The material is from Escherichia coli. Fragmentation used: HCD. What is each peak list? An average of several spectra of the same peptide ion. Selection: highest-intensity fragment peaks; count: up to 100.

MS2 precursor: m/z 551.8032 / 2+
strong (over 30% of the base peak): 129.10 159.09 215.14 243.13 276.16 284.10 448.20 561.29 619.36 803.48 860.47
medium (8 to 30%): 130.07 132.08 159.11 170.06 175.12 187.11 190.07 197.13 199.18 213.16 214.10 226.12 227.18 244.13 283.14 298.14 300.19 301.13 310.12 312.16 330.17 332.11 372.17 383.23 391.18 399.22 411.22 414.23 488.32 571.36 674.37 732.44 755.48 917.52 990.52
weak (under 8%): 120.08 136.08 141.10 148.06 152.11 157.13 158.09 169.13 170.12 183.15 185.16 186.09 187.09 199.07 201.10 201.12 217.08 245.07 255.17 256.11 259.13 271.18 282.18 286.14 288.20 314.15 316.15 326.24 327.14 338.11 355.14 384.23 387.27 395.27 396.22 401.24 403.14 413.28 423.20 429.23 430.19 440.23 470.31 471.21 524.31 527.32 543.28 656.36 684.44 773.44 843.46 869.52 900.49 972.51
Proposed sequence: LESVLLGDKE
Probability: 99%
Modifications: none
Explained intensity: 39%
Species: Escherichia coli
Residues whose order the peaks leave open: L1-E2
Peak assignments:
ion	m/z
a2	215.14
b2	243.13
y4	448.20
y5	561.29
y2	276.16
y8	860.47
y6	674.37
b3-H2O	312.16
SVL internal	300.19
b3	330.17
b4-H2O	411.22
y3	391.18
LLGD internal	399.22
LGDK internal	414.23
ESV-H2O internal	298.14
y4-H2O	430.19
SVL-H2O internal	282.18
ESV internal	316.15
LGD internal	286.14
y7	773.44
y2-NH3	259.13
b4	429.23
a4	401.24
VLL internal	326.24
y1	148.06
SVLL internal	413.28
b5-H2O	524.31
y6-H2O	656.36